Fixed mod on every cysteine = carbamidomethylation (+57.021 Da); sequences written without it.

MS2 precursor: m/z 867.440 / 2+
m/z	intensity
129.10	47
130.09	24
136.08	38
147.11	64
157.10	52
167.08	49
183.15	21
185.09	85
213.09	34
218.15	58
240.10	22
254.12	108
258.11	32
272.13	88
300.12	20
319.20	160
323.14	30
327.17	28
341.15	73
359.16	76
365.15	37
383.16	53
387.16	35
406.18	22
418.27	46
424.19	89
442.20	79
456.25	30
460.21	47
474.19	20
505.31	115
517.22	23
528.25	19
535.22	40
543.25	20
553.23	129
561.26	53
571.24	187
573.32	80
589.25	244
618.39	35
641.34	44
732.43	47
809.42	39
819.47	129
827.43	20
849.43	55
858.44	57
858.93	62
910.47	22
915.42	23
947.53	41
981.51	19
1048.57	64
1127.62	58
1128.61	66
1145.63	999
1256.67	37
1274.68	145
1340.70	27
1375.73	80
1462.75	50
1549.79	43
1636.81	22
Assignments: 129.10 -> y1-H2O | 130.09 -> y1-NH3 | 147.11 -> y1 | 157.10 -> a2 | 167.08 -> b2-H2O | 185.09 -> b2 | 218.15 -> y2 | 254.12 -> b3-H2O | 272.13 -> b3 | 319.20 -> y3 | 327.17 -> int. PTQ | 341.15 -> b4-H2O | 359.16 -> b4 | 418.27 -> y4 | 442.20 -> b5-H2O | 460.21 -> b5 | 505.31 -> y5 | 528.25 -> int. PTQSN | 561.26 -> a6 | 571.24 -> b6-H2O | 573.32 -> y11^2 | 589.25 -> b6 | 618.39 -> y6 | 641.34 -> int. PTQSNL | 732.43 -> y7 | 819.47 -> y8 | 858.44 -> prec-H2O^2 | 858.93 -> prec-NH3^2 | 915.42 -> b9 | 947.53 -> y9 | 1048.57 -> y10 | 1127.62 -> y11-H2O | 1128.61 -> y11-NH3 | 1145.63 -> y11 | 1256.67 -> y12-H2O | 1274.68 -> y12 | 1375.73 -> y13 | 1462.75 -> y14 | 1549.79 -> y15
Putative IDs:
  PSSSTEPTQSNLSVTAK (99%)
Modified residues: none; Cleavages seen: 15 of 16; Source protein: Probable RNA-binding protein 18 (RBM18, Q96H35); Species: Homo sapiens

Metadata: The sample is from Homo sapiens. Ions fragmented via HCD.